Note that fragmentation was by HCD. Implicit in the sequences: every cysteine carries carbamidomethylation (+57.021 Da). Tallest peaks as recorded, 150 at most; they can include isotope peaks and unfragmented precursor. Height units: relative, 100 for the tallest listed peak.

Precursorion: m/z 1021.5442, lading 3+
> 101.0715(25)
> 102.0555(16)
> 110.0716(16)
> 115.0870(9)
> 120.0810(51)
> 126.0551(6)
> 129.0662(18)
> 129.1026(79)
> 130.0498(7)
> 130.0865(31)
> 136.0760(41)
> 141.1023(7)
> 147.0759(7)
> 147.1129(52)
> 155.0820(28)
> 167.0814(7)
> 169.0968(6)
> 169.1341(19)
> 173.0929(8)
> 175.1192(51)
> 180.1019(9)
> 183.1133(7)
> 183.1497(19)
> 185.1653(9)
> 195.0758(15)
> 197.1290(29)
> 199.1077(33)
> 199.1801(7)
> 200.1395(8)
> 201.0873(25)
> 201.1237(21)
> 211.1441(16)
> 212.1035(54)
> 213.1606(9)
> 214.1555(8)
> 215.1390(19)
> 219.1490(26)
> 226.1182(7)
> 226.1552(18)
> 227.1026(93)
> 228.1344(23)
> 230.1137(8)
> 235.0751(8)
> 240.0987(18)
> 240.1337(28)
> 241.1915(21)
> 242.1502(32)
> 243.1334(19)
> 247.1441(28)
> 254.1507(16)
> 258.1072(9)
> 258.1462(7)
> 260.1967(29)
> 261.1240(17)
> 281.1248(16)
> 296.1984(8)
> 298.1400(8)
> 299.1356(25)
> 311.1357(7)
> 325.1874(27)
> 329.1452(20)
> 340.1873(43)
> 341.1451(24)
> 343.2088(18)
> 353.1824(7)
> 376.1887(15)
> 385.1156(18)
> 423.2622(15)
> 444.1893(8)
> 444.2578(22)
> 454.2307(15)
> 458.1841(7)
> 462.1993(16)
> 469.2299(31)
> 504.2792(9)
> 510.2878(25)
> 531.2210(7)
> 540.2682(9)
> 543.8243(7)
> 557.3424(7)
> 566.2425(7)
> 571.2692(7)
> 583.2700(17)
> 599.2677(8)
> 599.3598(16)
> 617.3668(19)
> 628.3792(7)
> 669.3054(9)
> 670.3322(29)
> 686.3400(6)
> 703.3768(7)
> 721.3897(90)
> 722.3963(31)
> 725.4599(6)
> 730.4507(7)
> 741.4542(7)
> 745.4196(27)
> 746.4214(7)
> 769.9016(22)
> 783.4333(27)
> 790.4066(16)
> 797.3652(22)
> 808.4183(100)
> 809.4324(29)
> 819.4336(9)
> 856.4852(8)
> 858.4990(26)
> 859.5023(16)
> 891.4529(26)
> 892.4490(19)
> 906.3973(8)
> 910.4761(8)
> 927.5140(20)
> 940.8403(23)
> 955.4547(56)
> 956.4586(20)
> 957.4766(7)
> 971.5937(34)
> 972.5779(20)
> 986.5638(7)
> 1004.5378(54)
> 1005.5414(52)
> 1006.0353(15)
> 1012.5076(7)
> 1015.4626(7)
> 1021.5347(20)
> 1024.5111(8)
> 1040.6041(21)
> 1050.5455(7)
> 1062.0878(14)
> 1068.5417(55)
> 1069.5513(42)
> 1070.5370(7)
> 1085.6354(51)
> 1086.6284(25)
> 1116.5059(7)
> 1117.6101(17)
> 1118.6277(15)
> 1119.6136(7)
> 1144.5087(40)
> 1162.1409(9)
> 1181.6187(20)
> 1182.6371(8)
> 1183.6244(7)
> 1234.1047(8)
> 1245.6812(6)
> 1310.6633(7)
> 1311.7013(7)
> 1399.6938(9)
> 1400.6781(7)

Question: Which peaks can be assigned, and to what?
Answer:
101.07: imm(Q)
102.06: imm(E)
120.08: imm(F)
129.10: y1-H2O
130.09: y1-NH3
136.08: imm(Y)
147.11: y1
219.15: a2
247.14: b2
260.20: y2
281.12: int SPN-H2O
299.14: int SPN
311.14: int AEQ-H2O
325.19: int LNP
329.15: int AEQ
340.19: int PEI
341.15: int NPE
376.19: b3
423.26: y3
454.23: int LNPE
462.20: int PNSY
469.23: y8-H2O++
504.28: b4
510.29: y4
540.27: int PEIEA
599.36: b5-H2O
617.37: b5
669.31: int PEIEAE
703.38: y6-H2O
721.39: y6
722.40: y6 isotope
745.42: b6
746.42: b6 isotope
790.41: y7-H2O
808.42: y7
858.50: b7
859.50: b7 isotope
891.45: y8-CH4SO
892.45: y8-CH4SO isotope
955.45: y8
956.46: y8 isotope
971.59: b8
1004.54: y9-CH4SO
1005.54: y9-CH4SO isotope
1068.54: y9
1069.55: y9 isotope
1085.64: b9
1181.62: y10
1245.68: y11-CH4SO

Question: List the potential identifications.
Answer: VFEKLQLLNPEIEAEQILM[Oxidation]SPNSYIK - 99%

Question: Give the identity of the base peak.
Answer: Peak m/z 808.4183 -> y7: the last 7 residues (SPNSYIK), charge 1+.

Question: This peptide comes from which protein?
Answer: Nuclear pore membrane glycoprotein 210 (NUP210, Q8TEM1), residues 1282 to 1307.